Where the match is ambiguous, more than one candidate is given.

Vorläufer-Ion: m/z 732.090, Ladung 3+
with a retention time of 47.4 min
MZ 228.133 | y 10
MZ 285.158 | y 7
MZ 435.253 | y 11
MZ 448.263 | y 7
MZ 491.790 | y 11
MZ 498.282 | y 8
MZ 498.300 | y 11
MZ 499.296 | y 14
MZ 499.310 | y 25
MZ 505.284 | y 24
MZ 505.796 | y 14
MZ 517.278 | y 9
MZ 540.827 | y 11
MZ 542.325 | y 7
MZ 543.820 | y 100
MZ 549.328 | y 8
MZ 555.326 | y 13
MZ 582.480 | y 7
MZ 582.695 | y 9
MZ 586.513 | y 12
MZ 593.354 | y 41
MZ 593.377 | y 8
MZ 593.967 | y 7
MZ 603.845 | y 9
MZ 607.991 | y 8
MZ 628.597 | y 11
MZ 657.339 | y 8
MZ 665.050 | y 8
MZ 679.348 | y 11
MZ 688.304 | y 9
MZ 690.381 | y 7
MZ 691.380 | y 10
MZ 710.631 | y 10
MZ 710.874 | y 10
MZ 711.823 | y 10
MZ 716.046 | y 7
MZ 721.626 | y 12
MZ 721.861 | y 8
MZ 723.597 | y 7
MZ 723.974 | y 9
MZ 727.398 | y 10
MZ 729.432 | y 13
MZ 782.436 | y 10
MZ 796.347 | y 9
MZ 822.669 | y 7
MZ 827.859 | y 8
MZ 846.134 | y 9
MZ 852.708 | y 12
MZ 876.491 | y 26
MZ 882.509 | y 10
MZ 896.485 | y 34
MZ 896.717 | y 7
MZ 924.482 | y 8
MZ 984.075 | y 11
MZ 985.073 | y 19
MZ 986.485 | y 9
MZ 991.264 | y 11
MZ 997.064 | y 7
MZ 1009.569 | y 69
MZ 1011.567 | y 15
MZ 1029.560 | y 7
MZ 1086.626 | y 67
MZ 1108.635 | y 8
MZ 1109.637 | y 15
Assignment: NIGPTKDGLIVPIFQERLLA, probability 90%
Modifications: none
Formula: C101H168N26O28
Monoisotopic mass: 2193.2521 Da
Share of listed intensity explained: 44%
Bonds covered: 7 of 19
Organism: Mus musculus
Measured neutral mass: 2193.248 Da
Order taken from the database: N1-I2, P4-L9, P12-I13, Q15-A20
Fragment ions:
MZ 228.133 | y 10 | ann b2
MZ 285.158 | y 7 | ann b3
MZ 435.253 | y 11 | ann ?
MZ 448.263 | y 7 | ann ?
MZ 491.790 | y 11 | ann ?
MZ 498.282 | y 8 | ann ?
MZ 498.300 | y 11 | ann ?
MZ 499.296 | y 14 | ann ?
MZ 499.310 | y 25 | ann ?
MZ 505.284 | y 24 | ann b10^2
MZ 505.796 | y 14 | ann ?
MZ 517.278 | y 9 | ann ?
MZ 540.827 | y 11 | ann ?
MZ 542.325 | y 7 | ann ?
MZ 543.820 | y 100 | ann y9^2
MZ 549.328 | y 8 | ann ?
MZ 555.326 | y 13 | ann ?
MZ 582.480 | y 7 | ann ?
MZ 582.695 | y 9 | ann ?
MZ 586.513 | y 12 | ann ?
MZ 593.354 | y 41 | ann y10^2
MZ 593.377 | y 8 | ann ?
MZ 593.967 | y 7 | ann ?
MZ 603.845 | y 9 | ann ?
MZ 607.991 | y 8 | ann ?
MZ 628.597 | y 11 | ann ?
MZ 657.339 | y 8 | ann ?
MZ 665.050 | y 8 | ann ?
MZ 679.348 | y 11 | ann ?
MZ 688.304 | y 9 | ann ?
MZ 690.381 | y 7 | ann ?
MZ 691.380 | y 10 | ann ?
MZ 710.631 | y 10 | ann ?
MZ 710.874 | y 10 | ann ?
MZ 711.823 | y 10 | ann ?
MZ 716.046 | y 7 | ann ?
MZ 721.626 | y 12 | ann ?
MZ 721.861 | y 8 | ann ?
MZ 723.597 | y 7 | ann ?
MZ 723.974 | y 9 | ann ?
MZ 727.398 | y 10 | ann ?
MZ 729.432 | y 13 | ann y6
MZ 782.436 | y 10 | ann ?
MZ 796.347 | y 9 | ann ?
MZ 822.669 | y 7 | ann ?
MZ 827.859 | y 8 | ann ?
MZ 846.134 | y 9 | ann ?
MZ 852.708 | y 12 | ann ?
MZ 876.491 | y 26 | ann y7
MZ 882.509 | y 10 | ann ?
MZ 896.485 | y 34 | ann b9
MZ 896.717 | y 7 | ann ?
MZ 924.482 | y 8 | ann ?
MZ 984.075 | y 11 | ann y18^2
MZ 985.073 | y 19 | ann ?
MZ 986.485 | y 9 | ann ?
MZ 991.264 | y 11 | ann ?
MZ 997.064 | y 7 | ann ?
MZ 1009.569 | y 69 | ann b10
MZ 1011.567 | y 15 | ann ?
MZ 1029.560 | y 7 | ann ?
MZ 1086.626 | y 67 | ann y9
MZ 1108.635 | y 8 | ann b11
MZ 1109.637 | y 15 | ann ?

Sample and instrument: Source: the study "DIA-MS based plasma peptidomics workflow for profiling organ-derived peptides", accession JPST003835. Species sampled: Mus musculus. Recorded for this sample: material: cerebellum; extract: endogenous peptide extract. Prep note: protease digestion skipped. Note that the instrument was timsTOF HT.